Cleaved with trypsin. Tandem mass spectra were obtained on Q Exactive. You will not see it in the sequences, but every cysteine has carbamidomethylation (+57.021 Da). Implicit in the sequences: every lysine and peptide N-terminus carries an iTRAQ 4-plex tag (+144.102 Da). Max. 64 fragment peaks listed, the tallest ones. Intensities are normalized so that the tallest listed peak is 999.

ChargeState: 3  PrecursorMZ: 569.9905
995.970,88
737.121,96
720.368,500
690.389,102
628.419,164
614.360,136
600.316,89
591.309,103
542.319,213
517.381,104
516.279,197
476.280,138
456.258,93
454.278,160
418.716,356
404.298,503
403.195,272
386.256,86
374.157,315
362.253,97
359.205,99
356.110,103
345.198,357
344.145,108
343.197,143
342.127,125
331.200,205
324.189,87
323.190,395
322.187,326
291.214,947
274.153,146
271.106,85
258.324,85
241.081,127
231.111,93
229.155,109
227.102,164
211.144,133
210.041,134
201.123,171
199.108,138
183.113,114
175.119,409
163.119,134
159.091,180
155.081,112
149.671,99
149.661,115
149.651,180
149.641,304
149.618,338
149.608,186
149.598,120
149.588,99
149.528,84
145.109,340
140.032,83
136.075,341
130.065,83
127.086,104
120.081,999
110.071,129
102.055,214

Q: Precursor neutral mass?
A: 1706.950 Da, i.e. (m/z − 1.00728) × 3.

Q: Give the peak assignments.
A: 291.214: y1 | 404.298: y2 | 517.381: y3 | 274.153: b1 | 403.195: b2 | 516.279: b3 | 720.368: b5 | 628.419: y4-NH3 | 102.055: immonium E | 120.081: immonium F | 145.109: intact tag

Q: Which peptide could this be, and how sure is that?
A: EEIFGPVM[Oxidation]QILK, very high, 99%

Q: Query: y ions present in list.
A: y1, y2 and y3.

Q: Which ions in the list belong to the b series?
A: b1, b2, b3 and b5.